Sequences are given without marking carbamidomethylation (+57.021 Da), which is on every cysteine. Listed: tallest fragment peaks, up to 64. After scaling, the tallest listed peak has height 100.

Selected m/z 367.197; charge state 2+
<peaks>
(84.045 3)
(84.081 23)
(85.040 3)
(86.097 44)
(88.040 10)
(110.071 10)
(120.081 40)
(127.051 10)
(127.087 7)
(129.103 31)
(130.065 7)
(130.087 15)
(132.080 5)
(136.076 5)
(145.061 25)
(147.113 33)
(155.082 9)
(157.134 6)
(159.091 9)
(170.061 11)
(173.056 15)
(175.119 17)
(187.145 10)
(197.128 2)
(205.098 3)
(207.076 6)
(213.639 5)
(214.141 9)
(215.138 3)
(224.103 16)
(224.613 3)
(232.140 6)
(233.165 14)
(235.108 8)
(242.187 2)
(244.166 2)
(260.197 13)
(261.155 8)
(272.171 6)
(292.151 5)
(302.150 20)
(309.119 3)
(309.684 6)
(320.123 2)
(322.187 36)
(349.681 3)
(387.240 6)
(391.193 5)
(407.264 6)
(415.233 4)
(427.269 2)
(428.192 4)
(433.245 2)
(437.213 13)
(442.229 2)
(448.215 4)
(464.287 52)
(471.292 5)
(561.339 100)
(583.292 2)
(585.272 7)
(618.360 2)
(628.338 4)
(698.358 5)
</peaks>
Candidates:
1. DGPGFLK	99%
Mods: none | Formula: C34H52N8O10 | Matched intensity: 61% | Taxon: Verticillium dahliae | Neutral mass: 732.379 Da | Residues the ladder does not order: none
Assignments: 147.113 [y1+], 260.197 [y2+], 407.264 [y3+], 464.287 [y4+], 561.339 [y5+], 618.360 [y6+], 309.684 [y6++], 173.056 [b2+], 129.103 [y1-H2O+], 130.087 [y1-NH3+], 242.187 [y2-H2O+], 309.119 [b4-H2O+], 88.040 [a1+], 145.061 [a2+], 127.087 [internal GP-CO], 155.082 [internal GP], 205.098 [internal GF], 302.150 [internal PGF], 415.233 [internal PGFL], 84.081 [K-NH3 immonium], 86.097 [L/I immonium], 120.081 [F immonium]

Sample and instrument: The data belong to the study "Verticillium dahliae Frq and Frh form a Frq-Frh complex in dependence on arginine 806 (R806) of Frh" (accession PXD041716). This sample is of Verticillium dahliae JR2 origin. The sample: strain: JR2; material: mycelium; medium: simulated xylem medium; time: 2 days; extract: GFP pull-down eluate. The proteins had been digested by trypsin. The experiment used Q Exactive HF as its mass spectrometer. Fragment m/z values are singly charged equivalents where a charge could be assigned, and as recorded otherwise.